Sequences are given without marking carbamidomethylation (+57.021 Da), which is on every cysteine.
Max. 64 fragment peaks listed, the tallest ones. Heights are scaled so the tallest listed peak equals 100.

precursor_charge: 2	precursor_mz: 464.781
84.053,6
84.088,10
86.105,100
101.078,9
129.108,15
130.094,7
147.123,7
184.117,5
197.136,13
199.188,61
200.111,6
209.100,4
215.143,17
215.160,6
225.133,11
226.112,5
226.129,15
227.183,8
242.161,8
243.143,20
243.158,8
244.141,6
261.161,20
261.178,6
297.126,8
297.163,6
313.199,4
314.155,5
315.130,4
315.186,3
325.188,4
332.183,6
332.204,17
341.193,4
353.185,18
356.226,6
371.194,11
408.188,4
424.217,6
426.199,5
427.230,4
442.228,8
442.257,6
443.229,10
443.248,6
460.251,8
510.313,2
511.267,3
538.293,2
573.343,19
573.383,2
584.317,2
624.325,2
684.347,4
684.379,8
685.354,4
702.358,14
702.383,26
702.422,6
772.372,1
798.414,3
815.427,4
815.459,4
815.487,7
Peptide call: IIELQANK (fairly high, 90%)
Chemical formula: C41H73N11O13; Monoisotopic mass: 927.5389 Da; Bonds covered: 4 of 7; Protein match: 3-hydroxyacyl-[acyl-carrier-protein] dehydratase FabZ (fabZ, O25928); Taxon: Helicobacter pylori; Residues the ladder does not order: Q5-K8
Annotation: {"y4": 460.251, "y5 +L": 573.343, "y6 +E": 702.383, "y7 +I": 815.459, "y4-NH3": 443.229, "y6-H2O": 684.379, "y6-NH3": 685.354}

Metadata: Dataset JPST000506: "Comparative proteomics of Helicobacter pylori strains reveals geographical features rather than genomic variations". The sample: organism: Helicobacter pylori. Protein cleavage by trypsin.